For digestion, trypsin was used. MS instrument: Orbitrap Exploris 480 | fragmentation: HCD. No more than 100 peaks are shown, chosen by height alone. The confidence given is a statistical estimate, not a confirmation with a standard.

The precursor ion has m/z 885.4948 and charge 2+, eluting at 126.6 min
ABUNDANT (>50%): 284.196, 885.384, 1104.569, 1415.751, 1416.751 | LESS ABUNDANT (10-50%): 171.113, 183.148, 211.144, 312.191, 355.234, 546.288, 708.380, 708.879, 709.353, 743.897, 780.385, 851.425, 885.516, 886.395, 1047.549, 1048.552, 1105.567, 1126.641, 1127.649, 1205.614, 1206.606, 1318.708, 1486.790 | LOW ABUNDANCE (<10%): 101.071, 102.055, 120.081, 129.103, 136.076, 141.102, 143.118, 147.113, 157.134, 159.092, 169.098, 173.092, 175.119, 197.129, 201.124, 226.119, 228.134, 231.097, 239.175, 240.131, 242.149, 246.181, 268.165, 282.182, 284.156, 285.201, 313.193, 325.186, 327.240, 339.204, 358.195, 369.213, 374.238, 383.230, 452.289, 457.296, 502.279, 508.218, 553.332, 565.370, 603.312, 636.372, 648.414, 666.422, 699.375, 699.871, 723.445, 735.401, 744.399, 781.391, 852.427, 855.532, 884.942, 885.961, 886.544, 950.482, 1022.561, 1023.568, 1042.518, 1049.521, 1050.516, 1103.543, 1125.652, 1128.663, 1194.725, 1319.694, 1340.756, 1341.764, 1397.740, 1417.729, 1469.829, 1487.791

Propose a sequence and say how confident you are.
GLIAPLTGPVAAYGDQVK
Chance of being right: 0.99

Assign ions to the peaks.
101.07 immonium Q, 129.10 y1-H2O, 136.08 immonium Y, 141.10 internal AP-CO, 143.12 a2, 147.11 y1, 169.10 internal AP, 171.11 b2, 183.15 internal PL-CO, 197.13 internal PV, 211.14 internal PL, 228.13 internal QV, 242.15 internal VAA, 246.18 y2, 268.17 internal PVA, 282.18 internal IAP, 284.20 b3, 285.20 b3 iso1, 312.19 internal PLT, 313.19 internal PLT iso1, 325.19 internal GPVA, 327.24 a4, 339.20 internal PVAA, 355.23 b4, 369.21 internal PLTG, 374.24 y3, 383.23 internal APLT, 452.29 b5, 546.29 y5, 565.37 b6, 603.31 y12 2+, 648.41 b7-H2O, 666.42 b7, 699.38 y14-H2O 2+, 699.87 y14-H2O 2+ iso1, 708.38 y14 2+, 708.88 y14 2+ iso1, 709.35 y6, 723.45 b8, 743.90 y15 2+, 744.40 y15 2+ iso1, 780.39 y7, 781.39 y7 iso1, 851.43 y8, 852.43 y8 iso1, 950.48 y9, 1047.55 y10, 1048.55 y10 iso1, 1104.57 y11, 1105.57 y11 iso1, 1205.61 y12, 1318.71 y13, 1397.74 y14-H2O, 1415.75 y14, 1416.75 y14 iso1, 1486.79 y15, 1487.79 y15 iso1

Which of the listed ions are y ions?
y1, y2, y3, y5, y6, y7, y8, y9, y10, y11, y12, y13, y14 and y15.